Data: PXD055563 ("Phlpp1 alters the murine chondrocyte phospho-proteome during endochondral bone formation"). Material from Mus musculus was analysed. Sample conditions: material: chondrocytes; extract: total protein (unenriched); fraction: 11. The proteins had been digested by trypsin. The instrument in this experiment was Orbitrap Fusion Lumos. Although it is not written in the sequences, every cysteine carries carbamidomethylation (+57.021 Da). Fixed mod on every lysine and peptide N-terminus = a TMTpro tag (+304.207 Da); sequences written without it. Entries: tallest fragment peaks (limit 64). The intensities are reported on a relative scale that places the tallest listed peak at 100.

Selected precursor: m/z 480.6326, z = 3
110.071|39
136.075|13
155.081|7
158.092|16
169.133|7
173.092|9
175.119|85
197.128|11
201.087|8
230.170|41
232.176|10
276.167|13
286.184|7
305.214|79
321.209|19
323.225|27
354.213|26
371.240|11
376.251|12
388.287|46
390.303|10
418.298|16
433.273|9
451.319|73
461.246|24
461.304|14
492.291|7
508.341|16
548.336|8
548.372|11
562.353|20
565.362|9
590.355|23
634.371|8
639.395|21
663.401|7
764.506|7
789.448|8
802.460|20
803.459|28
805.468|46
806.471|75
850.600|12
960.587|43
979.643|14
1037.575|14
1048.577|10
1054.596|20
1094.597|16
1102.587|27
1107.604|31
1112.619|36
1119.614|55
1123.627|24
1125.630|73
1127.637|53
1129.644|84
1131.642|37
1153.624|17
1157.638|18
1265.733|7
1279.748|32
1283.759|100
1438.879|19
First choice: IKEQSAR
Certainty: 0.90
Other contenders: -
Monoisotopic mass: 1438.8753 Da; Precursor error: +0.5 ppm; Intensity explained: 15%; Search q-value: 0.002; Residues the ladder does not order: Q4-A6
Annotated peaks:
mz,ion
158.092,y1-NH3
175.119,y1
305.214,cleaved tag
390.303,a1
418.298,b1
461.246,y4
850.600,b2
979.643,b3